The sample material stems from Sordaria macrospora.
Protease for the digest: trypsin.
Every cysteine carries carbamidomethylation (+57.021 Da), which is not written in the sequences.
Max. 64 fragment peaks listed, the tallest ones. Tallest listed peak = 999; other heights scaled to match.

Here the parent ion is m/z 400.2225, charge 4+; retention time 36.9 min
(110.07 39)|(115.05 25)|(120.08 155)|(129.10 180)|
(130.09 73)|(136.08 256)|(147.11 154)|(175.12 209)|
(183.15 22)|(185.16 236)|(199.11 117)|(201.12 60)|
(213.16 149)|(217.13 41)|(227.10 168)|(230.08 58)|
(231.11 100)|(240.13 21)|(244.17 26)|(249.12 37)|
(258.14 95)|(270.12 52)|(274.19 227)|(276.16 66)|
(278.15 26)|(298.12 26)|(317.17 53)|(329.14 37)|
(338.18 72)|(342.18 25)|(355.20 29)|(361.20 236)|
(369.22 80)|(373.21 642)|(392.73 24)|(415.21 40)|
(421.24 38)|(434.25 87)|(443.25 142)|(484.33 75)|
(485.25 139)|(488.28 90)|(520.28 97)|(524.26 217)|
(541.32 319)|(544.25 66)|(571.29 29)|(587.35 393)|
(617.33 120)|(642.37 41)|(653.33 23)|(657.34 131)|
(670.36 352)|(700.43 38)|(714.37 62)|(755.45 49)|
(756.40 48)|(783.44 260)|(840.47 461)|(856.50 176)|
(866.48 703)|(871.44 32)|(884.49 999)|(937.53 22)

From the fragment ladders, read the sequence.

Since the precursor at m/z 400.2225 has charge 4+, its neutral mass is 1596.861 Da.

Take water plus a proton (19.018) as the start and read the y series from the C-terminus:
y1 147.11: +128.09 = K
y2 276.16: +129.05 = E
y3 373.21: +97.05 = P
y4 520.28: +147.07 = F
y5 617.33: +97.05 = P
Mass difference, last y ion to MH+: 980.54 = a gap of unknown composition

For the b series, read from the N-terminus and start from a proton (1.007):
b 541.32: +540.31 = a gap of unknown composition
b 670.36: +129.04 = E
b 783.44: +113.08 = L/I
b 884.49: +101.05 = T

Joining the ladders at b 884.49 and y 617.33: 97.06 = P

Partial sequence: <gap 540.31>ELTPPFPEK. L is written for L/I.

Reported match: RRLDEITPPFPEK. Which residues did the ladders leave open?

Gap 540.31 -> RRLD (540.313)
Peptide mass: 1596.862 Da (calculated).

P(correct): 99%
Interpreted peaks: F immonium (120.08), y1-18 (129.10), y1-17 (130.09), y1 (147.11), internal TP (199.11), internal PE (227.10), y2-18 (258.14), y2 (276.16), internal PPF (342.18), y3-18 (355.20), y12^4 (361.20), y3 (373.21), y4 (520.28), b4 (541.32), y5 (617.33), a5 (642.37), b5 (670.36), a6 (755.45), b6 (783.44), a7 (856.50), b7-18 (866.48), b7 (884.49)
Another precursor seems to contribute: GGVNDVLEHMK [z=3] - b2 (115.05), y2 (278.15), y3 (415.21), y4 (544.25), y5 (657.34), y6 (756.40), y7 (871.44)